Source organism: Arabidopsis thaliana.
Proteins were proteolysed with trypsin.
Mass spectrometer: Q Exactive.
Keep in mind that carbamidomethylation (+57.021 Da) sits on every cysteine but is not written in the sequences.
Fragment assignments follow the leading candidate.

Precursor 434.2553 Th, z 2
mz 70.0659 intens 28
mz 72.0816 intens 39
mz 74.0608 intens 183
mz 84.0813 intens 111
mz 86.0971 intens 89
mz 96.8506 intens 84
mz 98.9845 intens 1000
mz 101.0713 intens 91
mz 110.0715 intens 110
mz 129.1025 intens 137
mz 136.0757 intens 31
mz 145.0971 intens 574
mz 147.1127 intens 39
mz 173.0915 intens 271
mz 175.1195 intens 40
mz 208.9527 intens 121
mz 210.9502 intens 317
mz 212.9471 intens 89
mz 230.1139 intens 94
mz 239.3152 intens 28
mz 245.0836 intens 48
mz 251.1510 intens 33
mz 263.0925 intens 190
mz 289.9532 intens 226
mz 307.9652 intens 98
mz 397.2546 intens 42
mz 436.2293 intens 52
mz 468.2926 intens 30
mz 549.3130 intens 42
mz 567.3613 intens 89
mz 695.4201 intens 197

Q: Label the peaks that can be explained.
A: [(147.11, "y1 +K"), (397.25, "y3 +HL"), (468.29, "y4 +A"), (567.36, "y5 +V"), (695.42, "y7 +GA"), (173.09, "b2 +TA"), (230.11, "b3 +G"), (129.10, "y1-H2O"), (74.06, "a1"), (145.10, "a2"), (72.08, "imm. V"), (84.08, "imm. K-NH3"), (86.10, "imm. L/I"), (110.07, "imm. H")]

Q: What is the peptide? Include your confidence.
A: TAGAVAHLK (high)

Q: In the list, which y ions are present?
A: y1, y3, y4, y5 and y7.

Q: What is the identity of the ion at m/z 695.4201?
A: The signal at m/z 695.4201 corresponds to y7, namely the last 7 residues (GAVAHLK), charge 1+.

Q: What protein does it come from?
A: T-complex protein 1 subunit theta (CCT8, Q94K05), residues 330 to 338.